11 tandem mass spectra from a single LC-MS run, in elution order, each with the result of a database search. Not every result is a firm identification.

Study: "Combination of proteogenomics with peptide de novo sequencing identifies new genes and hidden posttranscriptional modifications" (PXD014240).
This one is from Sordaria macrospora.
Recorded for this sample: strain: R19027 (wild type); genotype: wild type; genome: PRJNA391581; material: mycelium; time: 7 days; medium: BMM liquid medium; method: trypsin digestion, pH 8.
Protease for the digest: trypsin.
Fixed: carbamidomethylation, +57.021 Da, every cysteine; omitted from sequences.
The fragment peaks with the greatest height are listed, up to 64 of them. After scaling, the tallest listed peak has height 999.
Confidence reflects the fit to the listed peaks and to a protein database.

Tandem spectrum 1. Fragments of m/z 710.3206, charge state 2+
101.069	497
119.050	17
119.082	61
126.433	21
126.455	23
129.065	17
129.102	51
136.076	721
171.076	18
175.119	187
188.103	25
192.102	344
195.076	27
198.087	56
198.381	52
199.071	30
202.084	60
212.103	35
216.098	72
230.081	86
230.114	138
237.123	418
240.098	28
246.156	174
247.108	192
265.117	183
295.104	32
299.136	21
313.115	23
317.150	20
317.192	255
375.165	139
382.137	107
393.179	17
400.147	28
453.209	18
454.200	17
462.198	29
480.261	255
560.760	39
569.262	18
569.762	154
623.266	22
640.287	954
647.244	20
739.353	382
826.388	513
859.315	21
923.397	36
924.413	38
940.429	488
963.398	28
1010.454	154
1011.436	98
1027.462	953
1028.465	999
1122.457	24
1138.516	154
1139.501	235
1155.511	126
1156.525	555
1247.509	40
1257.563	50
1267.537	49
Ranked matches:
- YTQSNSVCYAAR 0.99
Mods: only the fixed ones
Calculated monoisotopic mass: 1418.6249 Da
Precursor error: +1.3 ppm
Cleavages seen: 10 of 11
Protein match: MGS-like domain-containing protein (SMACR_05730, A0A8S8ZBR0)
Residues: 428-439
Observed mass: 1418.627 Da
Marked peaks: 136.076 immonium Y; 175.119 y1; 188.103 int(QS-CO); 198.087 int(QS-H2O); 202.084 int(SN); 212.103 int(TQ-H2O); 216.098 int(QS); 230.114 int(TQ); 237.123 a2; 246.156 y2; 247.108 b2-H2O; 265.117 b2; 317.192 y3; 375.165 b3-H2O; 393.179 b3; 462.198 b4-H2O; 480.261 y4; 569.262 y10-H2O(2+); 569.762 y10-NH3(2+); 623.266 y5-NH3; 640.287 y5; 739.353 y6; 826.388 y7; 923.397 y8-NH3; 940.429 y8; 1010.454 y9-NH3; 1027.462 y9; 1028.465 y9+i; 1138.516 y10-NH3; 1155.511 y10

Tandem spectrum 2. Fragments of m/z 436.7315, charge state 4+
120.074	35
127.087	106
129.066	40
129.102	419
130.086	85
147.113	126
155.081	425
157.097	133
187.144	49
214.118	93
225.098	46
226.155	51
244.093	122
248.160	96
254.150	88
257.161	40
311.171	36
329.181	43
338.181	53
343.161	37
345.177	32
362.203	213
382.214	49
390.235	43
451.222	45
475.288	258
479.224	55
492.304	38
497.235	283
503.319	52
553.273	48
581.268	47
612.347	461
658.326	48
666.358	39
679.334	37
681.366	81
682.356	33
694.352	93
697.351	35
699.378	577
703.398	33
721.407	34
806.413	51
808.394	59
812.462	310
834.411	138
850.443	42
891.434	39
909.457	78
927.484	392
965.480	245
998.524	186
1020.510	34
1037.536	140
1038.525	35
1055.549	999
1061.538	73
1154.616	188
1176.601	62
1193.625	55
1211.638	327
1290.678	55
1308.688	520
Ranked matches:
- RVHVTQEDFELATAK 0.90
Mods: none
Calculated monoisotopic mass: 1742.8951 Da
Precursor error: +1.0 ppm
Cleavages seen: 6 of 14
Protein match: 26S proteasome regulatory subunit 8 homolog (SMACR_04125, A0A8S8ZHT0)
Residues: 358-372
Observed mass: 1742.897 Da
Marked peaks: 129.102 y1-H2O; 130.086 y1-NH3; 147.113 y1; 390.235 y4; 492.304 b4; 503.319 y5; 703.398 b6-H2O; 721.407 b6; 965.480 b8

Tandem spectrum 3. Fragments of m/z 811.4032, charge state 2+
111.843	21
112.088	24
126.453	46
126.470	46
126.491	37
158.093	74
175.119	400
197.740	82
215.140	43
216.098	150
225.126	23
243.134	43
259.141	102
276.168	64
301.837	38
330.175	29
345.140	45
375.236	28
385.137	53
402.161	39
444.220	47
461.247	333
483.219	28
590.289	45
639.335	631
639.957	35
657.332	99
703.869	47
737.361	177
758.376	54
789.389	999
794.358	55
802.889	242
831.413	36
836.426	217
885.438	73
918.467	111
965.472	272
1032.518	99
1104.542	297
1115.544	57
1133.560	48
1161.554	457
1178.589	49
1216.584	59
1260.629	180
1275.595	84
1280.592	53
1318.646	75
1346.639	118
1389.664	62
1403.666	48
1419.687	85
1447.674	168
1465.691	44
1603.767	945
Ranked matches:
- TNEGVREVFENATR 0.99
Mods: none
Calculated monoisotopic mass: 1620.7856 Da
Precursor error: +3.9 ppm
Cleavages seen: 11 of 13
Protein match: RHO1 protein (SMACR_06239, A0A8S8ZPP4)
Residues: 164-177
Observed mass: 1620.792 Da
Marked peaks: 112.088 immonium R-NH3; 158.093 y1-NH3; 175.119 y1; 216.098 b2; 259.141 y2-NH3; 276.168 y2; 330.175 y3-NH3; 345.140 b3; 385.137 b4-NH3; 402.161 b4; 444.220 y4-NH3; 461.247 y4; 483.219 b5-H2O; 590.289 y5; 639.335 y11(2+); 657.332 b6; 737.361 y6; 802.889 precursor-NH3(2+); 836.426 y7; 885.438 b8; 965.472 y8; 1032.518 b9; 1104.542 y9-NH3; 1133.560 a10; 1161.554 b10; 1260.629 y11-NH3; 1275.595 b11; 1318.646 a12; 1346.639 b12; 1389.664 y12-NH3; 1419.687 a13; 1447.674 b13

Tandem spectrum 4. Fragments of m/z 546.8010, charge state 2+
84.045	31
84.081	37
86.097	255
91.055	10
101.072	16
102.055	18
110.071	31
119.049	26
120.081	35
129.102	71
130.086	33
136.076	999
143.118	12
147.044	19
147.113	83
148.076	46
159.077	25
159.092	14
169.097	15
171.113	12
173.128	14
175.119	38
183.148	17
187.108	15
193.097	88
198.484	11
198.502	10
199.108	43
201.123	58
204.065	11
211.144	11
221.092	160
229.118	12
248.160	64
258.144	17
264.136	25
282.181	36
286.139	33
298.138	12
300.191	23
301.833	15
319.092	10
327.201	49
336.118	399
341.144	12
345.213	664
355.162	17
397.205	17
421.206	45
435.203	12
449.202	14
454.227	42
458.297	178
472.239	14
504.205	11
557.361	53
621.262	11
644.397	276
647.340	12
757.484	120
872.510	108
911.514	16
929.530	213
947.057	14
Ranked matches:
- YGDLSVLPTK 0.99
Mods: none
Calculated monoisotopic mass: 1091.5863 Da
Precursor error: +1.1 ppm
Cleavages seen: 9 of 9
Protein match: Pyruvate carboxylase (SMACR_05967, A0A8S8ZUM7)
Residues: 996-1005
Observed mass: 1091.587 Da
Marked peaks: 84.081 immonium K-NH3; 86.097 immonium L/I; 129.102 y1-H2O; 130.086 y1-NH3; 136.076 immonium Y; 147.113 y1; 169.097 int(SV-H2O); 171.113 int(PT-CO); 173.128 int(LS-CO); 183.148 int(LP-CO); 187.108 int(SV); 193.097 a2; 199.108 int(PT); 201.123 int(LS); 211.144 int(LP); 221.092 b2; 229.118 int(DL); 248.160 y2; 282.181 int(LSV-H2O); 286.139 int(GDL); 300.191 int(LSV); 327.201 y3-H2O; 336.118 b3; 345.213 y3; 421.206 a4; 449.202 b4; 458.297 y4; 557.361 y5; 644.397 y6; 757.484 y7; 872.510 y8; 911.514 y9-H2O; 929.530 y9

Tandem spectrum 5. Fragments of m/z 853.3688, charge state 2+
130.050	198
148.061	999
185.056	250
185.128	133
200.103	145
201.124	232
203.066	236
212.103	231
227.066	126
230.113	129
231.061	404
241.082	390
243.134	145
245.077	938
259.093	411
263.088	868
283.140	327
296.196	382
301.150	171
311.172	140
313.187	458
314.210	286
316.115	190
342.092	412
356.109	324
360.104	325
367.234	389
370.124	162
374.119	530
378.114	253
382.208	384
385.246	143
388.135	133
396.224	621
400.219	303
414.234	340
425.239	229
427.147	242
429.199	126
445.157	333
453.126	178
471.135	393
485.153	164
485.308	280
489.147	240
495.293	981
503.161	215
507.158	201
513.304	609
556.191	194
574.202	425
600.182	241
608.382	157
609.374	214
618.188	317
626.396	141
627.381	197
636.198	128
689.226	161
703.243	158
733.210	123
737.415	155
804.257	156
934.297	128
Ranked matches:
- IAQTVIEADEEEDDE 0.99
Mods: none
Calculated monoisotopic mass: 1704.7214 Da
Precursor error: +1.0 ppm
Cleavages seen: 9 of 14
Protein match: 40S ribosomal protein S19 (SMACR_02105, A0A8S8ZGC6)
Residues: 136-150
Observed mass: 1704.723 Da
Marked peaks: 130.050 y1-H2O; 148.061 y1; 185.128 b2; 200.103 int(AQ); 201.124 int(TV); 203.066 int(DD-CO); 212.103 int(QT-H2O); 230.113 int(QT); 231.061 int(DD); 241.082 int(EE-H2O); 243.134 int(IE); 245.077 y2-H2O; 259.093 int(EE); 263.088 y2; 283.140 int(AQT-H2O); 296.196 int(TVI-H2O); 301.150 int(AQT); 313.187 b3; 314.210 int(TVI); 316.115 int(EAD); 356.109 int(DEE-H2O); 360.104 y3-H2O; 370.124 int(EEE-H2O); 374.119 int(DEE); 378.114 y3; 388.135 int(EEE); 396.224 b4-H2O; 400.219 int(AQTV); 414.234 b4; 429.199 int(IEAD); 445.157 int(EADE); 485.308 a5; 489.147 y4-H2O; 495.293 b5-H2O; 503.161 int(DEEE); 507.158 y4; 513.304 b5; 608.382 b6-H2O; 618.188 y5-H2O; 636.198 y5; 737.415 b7-H2O

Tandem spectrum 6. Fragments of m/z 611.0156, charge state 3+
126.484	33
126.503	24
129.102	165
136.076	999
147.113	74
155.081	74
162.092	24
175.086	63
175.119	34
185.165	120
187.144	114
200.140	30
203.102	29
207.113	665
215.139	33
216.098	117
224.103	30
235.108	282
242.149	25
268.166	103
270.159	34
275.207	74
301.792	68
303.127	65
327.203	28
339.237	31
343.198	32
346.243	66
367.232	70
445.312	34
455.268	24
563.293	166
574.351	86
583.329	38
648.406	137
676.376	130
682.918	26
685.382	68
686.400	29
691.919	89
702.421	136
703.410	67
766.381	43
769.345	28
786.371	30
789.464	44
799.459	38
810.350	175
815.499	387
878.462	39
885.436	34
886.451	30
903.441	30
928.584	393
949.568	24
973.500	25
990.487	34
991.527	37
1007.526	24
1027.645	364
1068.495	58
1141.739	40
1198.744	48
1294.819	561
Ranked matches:
- YATNSPGIVLLQEVAKK 0.99
Mods: none
Calculated monoisotopic mass: 1830.0251 Da
Precursor error: -0.1 ppm
Cleavages seen: 11 of 16
Protein match: aspartyl aminopeptidase (SMACR_08078, A0A8S8ZSI8)
Residues: 444-460
Observed mass: 1830.025 Da
Marked peaks: 129.102 y1-H2O; 136.076 immonium Y; 147.113 y1; 155.081 int(PG); 200.140 int(AK); 207.113 a2; 216.098 int(TN); 235.108 b2; 242.149 int(LQ); 268.166 int(PGI); 275.207 y2; 303.127 int(TNS); 343.198 y6-NH3(2+); 346.243 y3; 367.232 int(PGIV); 445.312 y4; 574.351 y5; 682.918 y13-NH3(2+); 685.382 y6-NH3; 702.421 y6; 786.371 b8-H2O; 815.499 y7; 885.436 b9-H2O; 903.441 b9; 928.584 y8; 1027.645 y9; 1294.819 y12

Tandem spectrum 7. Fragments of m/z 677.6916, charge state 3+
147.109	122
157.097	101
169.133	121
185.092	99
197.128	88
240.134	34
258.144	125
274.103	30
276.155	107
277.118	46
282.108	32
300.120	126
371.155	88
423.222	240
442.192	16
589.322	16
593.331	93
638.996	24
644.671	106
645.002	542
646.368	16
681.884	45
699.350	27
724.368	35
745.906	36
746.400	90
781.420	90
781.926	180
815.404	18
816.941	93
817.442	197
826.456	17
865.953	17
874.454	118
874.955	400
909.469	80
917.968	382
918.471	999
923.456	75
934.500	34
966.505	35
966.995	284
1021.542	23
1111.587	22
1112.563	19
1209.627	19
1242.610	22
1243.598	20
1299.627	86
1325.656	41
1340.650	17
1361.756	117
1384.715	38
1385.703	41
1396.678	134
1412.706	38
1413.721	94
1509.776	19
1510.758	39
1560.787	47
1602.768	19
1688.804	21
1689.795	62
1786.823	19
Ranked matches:
- VPSDAAEALRSPLMGIFEK 0.99
Mods: none
Calculated monoisotopic mass: 2030.0507 Da
Precursor error: +1.1 ppm
Cleavages seen: 14 of 18
Protein match: Rab GDP dissociation inhibitor (SMACR_01701, A0A8S9A132)
Residues: 129-147
Observed mass: 2030.053 Da
Marked peaks: 169.133 a2; 197.128 b2; 258.144 y2-H2O; 274.103 int(SDA); 276.155 y2; 282.108 int(PSD-H2O); 300.120 int(PSD); 371.155 int(PSDA); 423.222 y3; 442.192 int(PSDAA); 589.322 y10(2+); 593.331 y5; 644.671 y18(3+); 724.368 y6; 745.906 y13(2+); 781.420 y14(2+); 816.941 y15(2+); 874.454 y16(2+); 917.968 y17(2+); 934.500 y8; 966.505 y18(2+); 1021.542 y9; 1361.756 y12

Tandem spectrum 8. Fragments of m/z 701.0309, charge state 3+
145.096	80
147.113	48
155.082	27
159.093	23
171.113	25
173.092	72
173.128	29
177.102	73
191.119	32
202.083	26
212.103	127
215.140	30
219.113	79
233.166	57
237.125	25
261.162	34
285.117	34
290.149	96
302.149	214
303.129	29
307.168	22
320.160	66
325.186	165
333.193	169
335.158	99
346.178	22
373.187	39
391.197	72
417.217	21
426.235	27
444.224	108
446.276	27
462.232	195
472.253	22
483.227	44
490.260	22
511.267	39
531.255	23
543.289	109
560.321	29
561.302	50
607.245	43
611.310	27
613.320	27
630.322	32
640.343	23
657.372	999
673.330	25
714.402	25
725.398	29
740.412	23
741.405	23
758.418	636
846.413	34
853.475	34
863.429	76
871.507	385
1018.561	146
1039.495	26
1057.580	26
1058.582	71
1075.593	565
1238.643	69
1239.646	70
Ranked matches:
- ATFAAVSNTYGFLTPNLWK 0.99
Mods: none
Calculated monoisotopic mass: 2100.0680 Da
Precursor error: +1.4 ppm
Cleavages seen: 15 of 18
Protein match: Small ribosomal subunit protein uS5 (SMACR_07419, A0A8S8ZMB3)
Residues: 223-241
Observed mass: 2100.071 Da
Marked peaks: 145.096 a2; 147.113 y1; 155.082 b2-H2O; 159.093 immonium W; 171.113 int(AV); 173.092 b2; 191.119 int(FA-CO); 202.083 int(SN); 212.103 int(PN); 215.140 int(LT); 219.113 int(FA); 233.166 int(FL-CO); 261.162 int(FL); 285.117 int(SNT-H2O); 290.149 int(FAA); 302.149 b3-H2O; 303.129 int(SNT); 320.160 b3; 325.186 int(PNL); 333.193 y2; 373.187 b4-H2O; 391.197 b4; 426.235 int(LTPN); 444.224 b5-H2O; 446.276 y3; 462.232 b5; 511.267 int(PNLW); 543.289 b6-H2O; 560.321 y4; 561.302 b6; 611.310 y10-NH3(2+); 630.322 b7-H2O; 640.343 y5-NH3; 657.372 y5; 740.412 y6-H2O; 758.418 y6; 863.429 b9; 871.507 y7; 1018.561 y8; 1057.580 y9-H2O; 1058.582 y9-NH3; 1075.593 y9; 1238.643 y10; 1239.646 y10+i

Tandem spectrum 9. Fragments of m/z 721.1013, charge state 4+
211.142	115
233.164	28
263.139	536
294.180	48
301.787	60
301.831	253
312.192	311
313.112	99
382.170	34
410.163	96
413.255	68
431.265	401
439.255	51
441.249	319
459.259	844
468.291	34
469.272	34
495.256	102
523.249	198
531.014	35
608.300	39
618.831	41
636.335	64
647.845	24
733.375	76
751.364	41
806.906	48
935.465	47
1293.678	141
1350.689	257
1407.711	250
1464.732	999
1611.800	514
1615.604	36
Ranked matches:
- [Gln->pyro-Glu]-QSNPLLDMMGSLFGGGGGGGGAGAAGGRPPVR 0.90
Mods: cyclisation to pyroglutamate on the N-terminus
Calculated monoisotopic mass: 2880.3759 Da
Precursor error: +0.1 ppm
Cleavages seen: 14 of 31
Protein match: DUF410 domain protein (SMACR_07550, A0A8S8ZUD2)
Residues: 299-330
Observed mass: 2880.376 Da
Marked peaks: 211.142 int(PL); 294.180 y9(3+); 313.112 b3; 382.170 a4; 410.163 b4; 439.255 int(PLLD); 468.291 y4; 469.272 y10(2+); 495.256 a5; 523.249 b5; 618.831 y15(2+); 636.335 b6; 751.364 b7; 1293.678 y16; 1350.689 y17; 1407.711 y18; 1464.732 y19; 1611.800 y20

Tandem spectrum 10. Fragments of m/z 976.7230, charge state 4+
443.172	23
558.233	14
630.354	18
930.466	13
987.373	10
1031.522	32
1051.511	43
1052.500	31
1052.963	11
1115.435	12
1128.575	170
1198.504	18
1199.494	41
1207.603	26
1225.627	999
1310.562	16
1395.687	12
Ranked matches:
- QKDQGDDEAQLVDESFLNALEYGLPPTGGWGLGIDR 0.60
- something unlisted 0.40
Observed mass: 3902.863 Da
Marked peaks: 558.233 b10(2+); 630.354 y6; 930.466 y9; 1031.522 y10; 1128.575 y11; 1225.627 y12

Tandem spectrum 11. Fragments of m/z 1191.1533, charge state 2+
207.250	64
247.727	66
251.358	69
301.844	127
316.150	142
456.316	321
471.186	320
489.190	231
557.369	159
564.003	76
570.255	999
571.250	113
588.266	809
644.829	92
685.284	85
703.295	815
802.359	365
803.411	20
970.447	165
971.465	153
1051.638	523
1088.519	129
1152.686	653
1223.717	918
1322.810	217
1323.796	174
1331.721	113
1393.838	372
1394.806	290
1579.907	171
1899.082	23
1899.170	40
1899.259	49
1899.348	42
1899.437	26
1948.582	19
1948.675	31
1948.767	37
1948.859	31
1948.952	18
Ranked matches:
- [Gln->pyro-Glu]-QFETVDVSVAVATPNGLITPIVK 0.99
Mods: cyclisation to pyroglutamate on the N-terminus
Calculated monoisotopic mass: 2380.2890 Da
Precursor error: +1.3 ppm
Cleavages seen: 11 of 22
Protein match: Acetyltransferase component of pyruvate dehydrogenase complex (SMACR_09047, A0A8S8ZK53)
Residues: 314-336
Observed mass: 2380.292 Da
Marked peaks: 316.150 int(TVD); 456.316 y4; 471.186 b4-H2O; 489.190 b4; 557.369 y5; 570.255 b5-H2O; 571.250 b5-NH3; 588.266 b5; 685.284 b6-H2O; 703.295 b6; 802.359 b7; 970.447 b9-H2O; 1051.638 y10; 1152.686 y11; 1223.717 y12; 1322.810 y13; 1393.838 y14